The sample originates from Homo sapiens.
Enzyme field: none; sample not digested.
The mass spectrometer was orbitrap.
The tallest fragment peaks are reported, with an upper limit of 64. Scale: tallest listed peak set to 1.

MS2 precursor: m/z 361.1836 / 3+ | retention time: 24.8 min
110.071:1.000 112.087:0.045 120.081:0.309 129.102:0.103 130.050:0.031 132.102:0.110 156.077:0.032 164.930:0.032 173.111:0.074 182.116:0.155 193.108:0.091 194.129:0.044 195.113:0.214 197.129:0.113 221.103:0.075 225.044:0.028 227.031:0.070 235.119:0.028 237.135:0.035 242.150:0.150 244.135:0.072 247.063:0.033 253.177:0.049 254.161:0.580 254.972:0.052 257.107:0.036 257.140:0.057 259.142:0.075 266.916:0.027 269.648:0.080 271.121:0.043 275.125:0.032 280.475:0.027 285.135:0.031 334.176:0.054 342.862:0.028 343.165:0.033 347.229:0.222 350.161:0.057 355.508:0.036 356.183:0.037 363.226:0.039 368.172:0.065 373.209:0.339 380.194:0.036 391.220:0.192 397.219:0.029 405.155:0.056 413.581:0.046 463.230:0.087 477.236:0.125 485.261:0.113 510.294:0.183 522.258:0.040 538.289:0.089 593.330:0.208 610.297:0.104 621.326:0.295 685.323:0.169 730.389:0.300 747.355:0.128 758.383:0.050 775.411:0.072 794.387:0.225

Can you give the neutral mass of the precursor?
Subtract 1.00728 from the m/z and multiply the result by 3: 1080.529 Da.

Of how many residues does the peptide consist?
The peptide is 8 residues long.

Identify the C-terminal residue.
Leucine or isoleucine [L/I].

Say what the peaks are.
  132.102 y1
  397.219 y3
  254.161 b2
  391.220 b3
  538.289 b4
  269.648 b4++
  685.323 b5
  343.165 b5++
  242.150 y2-H2O
  380.194 y3-NH3
  237.135 b2-NH3
  373.209 b3-H2O
  621.326 b5-CH4SO
  758.383 b6-CH4SO
  363.226 a3
  510.294 a4
  355.508 parent-NH3+++
  235.119 internal PH
  257.140 internal HF-CO
  285.135 internal HF
  110.071 immonium H
  112.087 immonium R-NH3
  120.081 immonium F

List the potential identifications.
  RPHFM[Oxidation]HQL (99%)

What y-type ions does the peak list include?
y1 and y3.

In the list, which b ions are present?
b2, b3, b4 and b5.

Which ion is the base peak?
Ion immonium H is the peak at m/z 110.071: the immonium ion of histidine.

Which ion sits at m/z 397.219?
The peak at m/z 397.219 is y3: the last 3 residues (HQL), charge 1+.